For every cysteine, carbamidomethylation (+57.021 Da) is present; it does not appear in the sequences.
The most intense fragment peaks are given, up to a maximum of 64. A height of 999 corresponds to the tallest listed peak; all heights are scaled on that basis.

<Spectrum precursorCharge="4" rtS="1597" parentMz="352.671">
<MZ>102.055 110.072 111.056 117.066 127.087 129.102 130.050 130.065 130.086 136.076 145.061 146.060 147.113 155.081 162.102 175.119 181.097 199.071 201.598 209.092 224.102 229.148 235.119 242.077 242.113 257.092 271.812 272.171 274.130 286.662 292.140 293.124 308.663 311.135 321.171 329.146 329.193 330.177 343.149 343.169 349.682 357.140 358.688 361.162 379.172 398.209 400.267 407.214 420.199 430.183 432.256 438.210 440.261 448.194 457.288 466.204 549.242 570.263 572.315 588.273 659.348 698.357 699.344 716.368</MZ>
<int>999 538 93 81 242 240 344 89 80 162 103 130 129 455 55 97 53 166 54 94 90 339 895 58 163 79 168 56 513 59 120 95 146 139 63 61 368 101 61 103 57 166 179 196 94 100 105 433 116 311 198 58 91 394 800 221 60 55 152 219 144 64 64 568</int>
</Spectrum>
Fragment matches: y1 +K (147.113); y3 +PR (400.267); y4 +G (457.288); y4++ (229.148); y5 +D (572.315); y5++ (286.662); y6 +S (659.348); y6++ (330.177); y7 +G (716.368); y7++ (358.688); y8++ +P (407.214); y8+++ (271.812); b2 +HP (235.119); b3 +G (292.140); b4 +S (379.172); b5 +S (466.204); y1-H2O (129.102); y1-NH3 (130.086); y4-NH3 (440.261); y6-H2O++ (321.171); y7-H2O (698.357); y7-NH3 (699.344); y7-H2O++ (349.682); y8-H2O++ (398.209); b3-H2O (274.130); b4-H2O (361.162); b5-H2O (448.194); a5 (438.210); internal-GS-CO (117.066); internal-PG-CO (127.087); internal-GS (145.061); internal-PG (155.081); internal-PGS-H2O (224.102); internal-PGS (242.113); internal-PGSS (329.146); internal-PGSD (357.140); imm(E) (102.055); imm(H) (110.072)
Candidates, best first:
1. HPGSSEPGSDGPRK, firm
Mods: none | Formula: C57H90N20O22 | Bonds covered: 11 of 13 | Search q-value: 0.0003 | Observed mass: 1406.655 Da | Order not fixed by the main ion series: H1-P2, P12-R13

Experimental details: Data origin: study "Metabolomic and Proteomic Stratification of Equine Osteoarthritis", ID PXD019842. Derived from Equus caballus. The sample: material: synovial fluid; extract: ProteoMiner depleted. Digestion protease: trypsin. Spectra were acquired on Q Exactive.